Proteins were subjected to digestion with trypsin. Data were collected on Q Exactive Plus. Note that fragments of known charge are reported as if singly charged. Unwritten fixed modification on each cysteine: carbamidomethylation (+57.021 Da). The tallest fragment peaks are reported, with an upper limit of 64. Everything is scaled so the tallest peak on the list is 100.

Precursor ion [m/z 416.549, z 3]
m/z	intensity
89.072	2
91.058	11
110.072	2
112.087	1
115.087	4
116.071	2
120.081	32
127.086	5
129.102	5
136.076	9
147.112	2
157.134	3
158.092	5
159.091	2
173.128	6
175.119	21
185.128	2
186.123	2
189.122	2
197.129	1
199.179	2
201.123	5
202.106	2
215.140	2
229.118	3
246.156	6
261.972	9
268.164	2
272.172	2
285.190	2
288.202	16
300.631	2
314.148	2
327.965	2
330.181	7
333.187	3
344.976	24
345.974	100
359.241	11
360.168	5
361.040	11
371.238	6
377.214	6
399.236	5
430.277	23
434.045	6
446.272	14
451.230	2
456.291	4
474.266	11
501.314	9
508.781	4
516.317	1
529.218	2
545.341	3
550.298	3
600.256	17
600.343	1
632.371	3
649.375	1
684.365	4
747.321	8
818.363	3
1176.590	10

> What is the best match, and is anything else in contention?
ACRPDFAALAR 0.99

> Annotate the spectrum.
* 175.119 = y(1)
* 246.156 = y(2)
* 359.241 = y(3)
* 430.277 = y(4)
* 501.314 = y(5)
* 508.781 = y(9)++
* 1176.590 = y(10)
* 600.256 = b(5)
* 300.631 = b(5)++
* 747.321 = b(6)
* 818.363 = b(7)
* 158.092 = y(1)-NH3
* 529.218 = int CRPD
* 112.087 = immonium R-NH3
* 120.081 = immonium F

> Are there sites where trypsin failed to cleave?
Missed sites: 0.